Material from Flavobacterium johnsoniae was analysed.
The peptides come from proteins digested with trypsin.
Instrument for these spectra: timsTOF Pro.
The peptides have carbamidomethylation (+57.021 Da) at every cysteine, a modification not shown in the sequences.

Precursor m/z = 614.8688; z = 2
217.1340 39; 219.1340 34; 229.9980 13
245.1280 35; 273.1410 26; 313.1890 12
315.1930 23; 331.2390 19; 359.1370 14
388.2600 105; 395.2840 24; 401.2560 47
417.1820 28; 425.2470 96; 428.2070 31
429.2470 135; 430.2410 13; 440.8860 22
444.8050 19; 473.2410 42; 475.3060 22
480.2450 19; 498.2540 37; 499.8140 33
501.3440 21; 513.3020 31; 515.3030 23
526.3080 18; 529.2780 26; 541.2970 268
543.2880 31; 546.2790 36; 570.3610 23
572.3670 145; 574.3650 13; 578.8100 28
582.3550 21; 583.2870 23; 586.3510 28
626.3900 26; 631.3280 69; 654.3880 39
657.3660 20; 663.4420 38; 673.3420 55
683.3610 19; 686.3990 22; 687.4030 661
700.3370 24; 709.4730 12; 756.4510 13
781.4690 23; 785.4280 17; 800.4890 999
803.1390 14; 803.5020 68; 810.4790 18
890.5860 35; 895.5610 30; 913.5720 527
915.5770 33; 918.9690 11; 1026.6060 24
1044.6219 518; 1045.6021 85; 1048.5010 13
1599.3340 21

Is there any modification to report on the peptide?
No, none to report.

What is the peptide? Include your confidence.
AIMIIDALGALK
Confidence: 99%

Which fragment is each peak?
mz,ion
313.1890,internal ALGA
331.2390,y3
388.2600,y4
401.2560,a4
429.2470,b4
473.2410,internal MIID
501.3440,y5
572.3670,y6
657.3660,b6
687.4030,y7
800.4890,y8
895.5610,y9-H2O
913.5720,y9
1026.6060,y10-H2O
1044.6219,y10

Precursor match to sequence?
Since the calculated m/z is 614.8703, the error works out to -2.5 ppm.

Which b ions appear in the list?
b4 and b6.

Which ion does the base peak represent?
At m/z 800.4890: y8, corresponding to the last 8 residues (IDALGALK), charge 1+.